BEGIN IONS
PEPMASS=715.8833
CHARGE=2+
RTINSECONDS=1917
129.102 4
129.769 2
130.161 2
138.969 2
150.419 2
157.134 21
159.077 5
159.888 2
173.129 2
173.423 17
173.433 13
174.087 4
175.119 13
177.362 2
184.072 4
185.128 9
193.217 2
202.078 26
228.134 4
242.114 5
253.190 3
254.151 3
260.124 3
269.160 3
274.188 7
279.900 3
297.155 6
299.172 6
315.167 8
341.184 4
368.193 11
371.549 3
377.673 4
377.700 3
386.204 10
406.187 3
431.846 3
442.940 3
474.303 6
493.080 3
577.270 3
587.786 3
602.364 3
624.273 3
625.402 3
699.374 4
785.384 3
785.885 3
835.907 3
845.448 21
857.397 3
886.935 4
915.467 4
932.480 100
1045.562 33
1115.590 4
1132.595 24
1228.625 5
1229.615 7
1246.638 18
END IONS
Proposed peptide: ALNSLSENQSLVR
Certainty: secure, 99%
Lower-ranked matches: nothing close
Modified residues: none; Elemental formula: C59H103N19O22; Calculated mass: 1429.7525 Da; Mass error: -0.3 ppm; Backbone bonds with an ion: 9 of 12; Precursor neutral mass: 1429.752 Da; Termini: one end was not made by the enzyme
Fragment matches:
157.134 → a2
175.119 → y1
185.128 → b2
228.134 → internal-LN
274.188 → y2
297.155 → internal-LNS-H2O
299.172 → b3
315.167 → internal-LNS
368.193 → b4-H2O
386.204 → b4
474.303 → y4
602.364 → y5
699.374 → y6-NH3
845.448 → y7
932.480 → y8
1045.562 → y9
1132.595 → y10
1228.625 → y11-H2O
1229.615 → y11-NH3
1246.638 → y11

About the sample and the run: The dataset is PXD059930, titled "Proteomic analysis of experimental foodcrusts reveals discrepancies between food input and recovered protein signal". Salmon, beef fat and beetroot were mixed in 20% steps (21 mixtures), cooked repeatedly in ceramic vessels and the charred foodcrust was sampled after the 1st, 5th and 9th cooking and after 52 days of burial. Proteomics tested how well the recovered proteins reflect the food input. This deposit holds a few food reference runs and a foodcrust run. enzyme=trypsin. How were the spectra acquired? On Orbitrap Fusion, using HCD.